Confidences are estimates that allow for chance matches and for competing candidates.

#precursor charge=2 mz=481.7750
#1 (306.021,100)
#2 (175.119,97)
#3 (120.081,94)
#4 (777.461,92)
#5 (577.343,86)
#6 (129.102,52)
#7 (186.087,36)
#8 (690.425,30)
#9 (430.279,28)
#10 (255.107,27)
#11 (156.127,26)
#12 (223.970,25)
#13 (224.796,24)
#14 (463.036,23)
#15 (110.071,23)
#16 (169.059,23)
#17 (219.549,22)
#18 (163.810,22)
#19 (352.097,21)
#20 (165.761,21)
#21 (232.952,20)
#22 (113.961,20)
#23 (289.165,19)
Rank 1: GQSLFAALR
Match probability: 99%
Runners-up: -
Precursor mass error: +1.0 ppm
Share of listed intensity explained: 55%
Bonds covered: 5 of 8
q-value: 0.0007
Taxon: Homo sapiens
Neutral mass: 961.535 Da
Stretches of unproven order: G1-Q2, A6-L8
Assigned peaks: 120.081 = immonium F; 169.059 = b2-NH3; 175.119 = y1; 186.087 = b2; 255.107 = b3-H2O; 430.279 = y4; 577.343 = y5; 690.425 = y6; 777.461 = y7

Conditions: This sample is of Homo sapiens origin. Proteolysis: trypsin. MS used: Q Exactive HF.